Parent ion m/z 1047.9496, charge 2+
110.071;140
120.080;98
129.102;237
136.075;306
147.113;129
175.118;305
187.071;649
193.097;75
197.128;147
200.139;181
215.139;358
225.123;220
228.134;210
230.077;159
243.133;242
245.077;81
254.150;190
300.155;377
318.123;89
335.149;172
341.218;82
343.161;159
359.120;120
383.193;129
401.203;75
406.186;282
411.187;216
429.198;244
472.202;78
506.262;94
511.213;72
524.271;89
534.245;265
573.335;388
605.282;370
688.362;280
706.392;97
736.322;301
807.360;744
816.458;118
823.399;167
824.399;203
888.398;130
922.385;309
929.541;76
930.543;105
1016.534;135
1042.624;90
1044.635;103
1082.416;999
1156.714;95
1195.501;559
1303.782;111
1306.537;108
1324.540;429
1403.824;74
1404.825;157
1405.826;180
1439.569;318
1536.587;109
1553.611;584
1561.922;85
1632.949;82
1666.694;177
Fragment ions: 175.118 [y1+]; 335.149 [y2+]; 406.186 [y3+]; 534.245 [y4+]; 605.282 [y5+]; 736.322 [y6+]; 807.360 [y7+]; 922.385 [y8+]; 1082.416 [y9+]; 1195.501 [y10+]; 1324.540 [y11+]; 1439.569 [y12+]; 1553.611 [y13+]; 1666.694 [y14+]; 243.133 [b2+]; 300.155 [b3+]; 429.198 [b4+]; 318.123 [y2-NH3+]; 1306.537 [y11-H2O+]; 1536.587 [y13-NH3+]; 225.123 [b2-H2O+]; 411.187 [b4-H2O+]; 524.271 [b5-H2O+]; 215.139 [a2+]; 401.203 [a4+]; 187.071 [internal GE]; 230.077 [internal ND]; 245.077 [internal DE]; 343.161 [internal IND]; 359.120 [internal NDE]; 472.202 [internal EIND]
Sequence: ELGEINDEIC(+57.02)DAMAQAC(+57.02)R, 0.99
PTMs: carbamidomethylation on C10 and carbamidomethylation on C17; Chemical formula: C82H135N25O33S3; Bonds covered: 16 of 17; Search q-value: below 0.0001; Residues the ladder does not order: E1-L2
Probable co-eluting peptide: NLSM(+15.99)AGVTFIIIKDEVLGR, 2+, precursor 1046.58. Ions: 228.134 [b2+]; 573.335 [y5+]; 688.362 [y6+]; 816.458 [y7+]; 929.541 [y8+]; 1042.624 [y9+]; 1403.824 [y12+]

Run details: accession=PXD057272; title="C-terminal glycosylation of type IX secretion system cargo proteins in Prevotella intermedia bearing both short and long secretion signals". The sample derives from Prevotella intermedia ATCC 25611 = DSM 20706. Experimental condition: strain: ATCC 25611; medium: brain-heart infusion and tryptic soy broth with hemin, vitamin K and cysteine; time: 24 h growth. Digest: trypsin. Measured on Orbitrap Fusion Lumos.